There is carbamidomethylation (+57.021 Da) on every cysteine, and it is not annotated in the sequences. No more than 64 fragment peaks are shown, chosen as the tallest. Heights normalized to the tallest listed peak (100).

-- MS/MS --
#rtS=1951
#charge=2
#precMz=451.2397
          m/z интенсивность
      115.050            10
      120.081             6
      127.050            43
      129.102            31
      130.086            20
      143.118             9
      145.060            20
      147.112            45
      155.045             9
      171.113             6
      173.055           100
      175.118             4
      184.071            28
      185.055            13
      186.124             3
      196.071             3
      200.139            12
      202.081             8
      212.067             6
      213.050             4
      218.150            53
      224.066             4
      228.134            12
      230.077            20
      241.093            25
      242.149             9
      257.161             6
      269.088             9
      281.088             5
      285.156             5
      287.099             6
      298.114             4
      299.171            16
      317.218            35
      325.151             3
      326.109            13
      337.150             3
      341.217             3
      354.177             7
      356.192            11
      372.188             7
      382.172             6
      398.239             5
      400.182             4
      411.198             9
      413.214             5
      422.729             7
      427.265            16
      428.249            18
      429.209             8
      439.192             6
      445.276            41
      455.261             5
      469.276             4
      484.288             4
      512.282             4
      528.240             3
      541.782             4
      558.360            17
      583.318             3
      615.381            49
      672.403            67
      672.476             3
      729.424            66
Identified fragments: int GG = 115.050, y(1)-H2O+ = 129.102, y(1)-NH3+ = 130.086, int GI-CO = 143.118, a(2)+ = 145.060, y(1)+ = 147.112, b(2)-H2O+ = 155.045, int GI = 171.113, b(2)+ = 173.055, y(2)-H2O+ = 200.139, a(3)+ = 202.081, b(3)-H2O+ = 212.067, b(3)-NH3+ = 213.050, y(2)+ = 218.150, int QV = 228.134, b(3)+ = 230.077, int IQ = 242.149, b(4)-H2O+ = 269.088, int GGGI = 285.156, b(4)+ = 287.099, int GIQ = 299.171, y(3)+ = 317.218, b(5)-H2O+ = 326.109, int IQV = 341.217, int GGIQ = 356.192, int GIQV = 398.239, y(9)++ = 422.729, y(4)-H2O+ = 427.265, y(4)-NH3+ = 428.249, b(6)-H2O+ = 439.192, y(4)+ = 445.276, y(5)+ = 558.360, y(6)+ = 615.381, y(7)+ = 672.403, y(8)+ = 729.424
Rank 1: GN[Deamidated]GGGIQVAK
ID confidence: very likely, 95%
PTMs: deamidation on N2 | Molecular formula: C37H64N12O14 | Calculated mass: 900.4665 Da | Mass error: -1.8 ppm | Bond coverage: 9 of 9 | Observed mass: 900.465 Da

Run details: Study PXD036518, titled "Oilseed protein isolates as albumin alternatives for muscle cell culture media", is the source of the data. Recorded for this sample: organism: Glycine max; material: soybean protein isolate; extract: alkaline extraction, acid precipitation, soluble at pH 7.2, ultrafiltration 3 kDa. Cleaved with trypsin. The mass spectrometer used was Orbitrap Exploris 480, with HCD as the fragmentation method.